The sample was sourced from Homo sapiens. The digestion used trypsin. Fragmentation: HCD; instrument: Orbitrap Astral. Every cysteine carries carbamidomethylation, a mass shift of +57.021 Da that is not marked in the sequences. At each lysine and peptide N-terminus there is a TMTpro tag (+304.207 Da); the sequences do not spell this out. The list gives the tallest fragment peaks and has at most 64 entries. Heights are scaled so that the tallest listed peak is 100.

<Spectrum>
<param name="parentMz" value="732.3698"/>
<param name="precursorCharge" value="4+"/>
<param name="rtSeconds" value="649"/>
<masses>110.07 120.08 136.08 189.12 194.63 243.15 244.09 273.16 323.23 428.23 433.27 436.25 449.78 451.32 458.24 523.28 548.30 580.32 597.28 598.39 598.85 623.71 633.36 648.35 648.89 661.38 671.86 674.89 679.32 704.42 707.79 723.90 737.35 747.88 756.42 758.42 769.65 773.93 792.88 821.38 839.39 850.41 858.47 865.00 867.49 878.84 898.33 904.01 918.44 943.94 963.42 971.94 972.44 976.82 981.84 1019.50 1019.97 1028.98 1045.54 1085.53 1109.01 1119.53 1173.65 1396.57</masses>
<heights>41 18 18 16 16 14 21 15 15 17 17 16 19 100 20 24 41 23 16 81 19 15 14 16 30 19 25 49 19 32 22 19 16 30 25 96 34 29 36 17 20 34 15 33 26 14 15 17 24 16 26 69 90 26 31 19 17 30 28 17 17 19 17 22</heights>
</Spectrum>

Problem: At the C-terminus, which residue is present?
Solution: Residue: lysine (K).

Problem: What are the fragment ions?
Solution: y1 = 451.32; y3 = 758.42; b14 2+ iso1 = 972.44; y2 = 598.39; b14 2+ = 971.94; immonium H = 110.07; b2 = 548.30; b11 2+ = 792.88; b7 = 1045.54; b14-NH3 2+ = 963.42; y8 2+ = 671.86; b15-H2O 2+ = 1019.50; immonium F = 120.08; b15-NH3 2+ = 1019.97; b1 = 433.27; b9 2+ = 648.35; y4 2+ = 436.25

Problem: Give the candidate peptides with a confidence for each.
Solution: QDPGTELLHCENEDLICFK (prob. 0.99)

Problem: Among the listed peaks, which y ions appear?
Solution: y1, y2, y3, y4 and y8.

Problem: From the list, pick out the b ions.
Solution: b1, b2, b7, b9, b11 and b14.

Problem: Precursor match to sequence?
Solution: The calculated value is m/z 732.3697, and the resulting error is +0.1 ppm.

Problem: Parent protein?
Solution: Adenosine 5'-monophosphoramidase HINT3 (HINT3, Q9NQE9), residues 57 to 75.